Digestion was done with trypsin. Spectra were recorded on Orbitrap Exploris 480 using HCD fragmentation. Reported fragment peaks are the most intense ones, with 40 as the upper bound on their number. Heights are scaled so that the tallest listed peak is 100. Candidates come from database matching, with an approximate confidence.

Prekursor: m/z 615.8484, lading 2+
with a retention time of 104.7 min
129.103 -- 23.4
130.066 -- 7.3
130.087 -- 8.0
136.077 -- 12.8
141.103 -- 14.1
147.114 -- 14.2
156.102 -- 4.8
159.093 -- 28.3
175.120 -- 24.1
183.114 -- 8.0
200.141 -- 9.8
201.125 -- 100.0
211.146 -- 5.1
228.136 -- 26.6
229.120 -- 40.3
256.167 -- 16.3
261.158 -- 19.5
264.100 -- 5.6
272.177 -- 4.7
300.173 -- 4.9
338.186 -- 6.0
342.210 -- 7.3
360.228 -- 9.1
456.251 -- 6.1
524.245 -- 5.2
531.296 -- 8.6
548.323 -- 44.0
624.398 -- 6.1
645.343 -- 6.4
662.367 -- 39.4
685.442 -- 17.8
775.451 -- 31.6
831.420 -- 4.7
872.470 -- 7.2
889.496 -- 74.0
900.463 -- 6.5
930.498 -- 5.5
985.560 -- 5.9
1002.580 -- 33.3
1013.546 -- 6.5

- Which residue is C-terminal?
  Arginine, i.e. R.

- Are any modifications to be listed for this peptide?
  Negative.

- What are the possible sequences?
    DIINLNPLYR - 0.99

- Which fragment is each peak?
  201.13 -> a2; 889.50 -> y7; 548.32 -> y4; 229.12 -> b2; 662.37 -> y5; 1002.58 -> y8; 775.45 -> y6; 228.14 -> int. IN; 175.12 -> y1; 136.08 -> imm. Y; 200.14 -> int. IN-CO; 531.30 -> y4-NH3; 872.47 -> y7-NH3; 645.34 -> y5-NH3; 456.25 -> b4; 338.19 -> y2; 985.56 -> y8-NH3; 211.15 -> int. PL